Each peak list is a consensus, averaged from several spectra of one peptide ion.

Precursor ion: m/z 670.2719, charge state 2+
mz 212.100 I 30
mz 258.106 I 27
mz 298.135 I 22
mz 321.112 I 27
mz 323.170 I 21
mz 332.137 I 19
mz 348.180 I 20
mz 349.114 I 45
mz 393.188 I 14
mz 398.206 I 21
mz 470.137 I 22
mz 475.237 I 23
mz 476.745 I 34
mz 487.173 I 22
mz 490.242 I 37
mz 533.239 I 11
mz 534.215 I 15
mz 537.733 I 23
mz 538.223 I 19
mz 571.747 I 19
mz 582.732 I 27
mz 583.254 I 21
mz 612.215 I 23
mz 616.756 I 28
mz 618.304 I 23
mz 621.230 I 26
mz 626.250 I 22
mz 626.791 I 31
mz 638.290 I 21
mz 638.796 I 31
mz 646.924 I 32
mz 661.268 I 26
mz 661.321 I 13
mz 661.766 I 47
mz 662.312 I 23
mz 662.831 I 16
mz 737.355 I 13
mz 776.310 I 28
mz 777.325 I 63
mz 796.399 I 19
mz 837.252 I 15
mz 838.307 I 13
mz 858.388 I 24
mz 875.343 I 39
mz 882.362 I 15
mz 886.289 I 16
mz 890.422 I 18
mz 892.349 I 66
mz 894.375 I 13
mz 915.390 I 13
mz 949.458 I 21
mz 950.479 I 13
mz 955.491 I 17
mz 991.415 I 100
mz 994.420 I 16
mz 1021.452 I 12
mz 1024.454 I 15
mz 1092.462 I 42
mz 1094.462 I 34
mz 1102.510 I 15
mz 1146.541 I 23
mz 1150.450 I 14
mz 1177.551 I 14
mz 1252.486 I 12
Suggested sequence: SC(cam)TVDC(cam)NNVDR - 0.99
Mods: carbamidomethylation on C2 and carbamidomethylation on C6
Calculated monoisotopic mass: 1338.5292 Da
Intensity explained: 23%
Bond coverage: 5 of 10
Residues whose order the peaks leave open: C6-R11
Fragment ions:
- b3, 349.114
- y9-18^2, 537.733
- y9-17^2, 538.223
- y6, 777.325
- y7, 892.349
- y8, 991.415
- y9, 1092.462
- y10, 1252.486

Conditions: The sample comes from Zea mays. Peptide fragmentation: CID.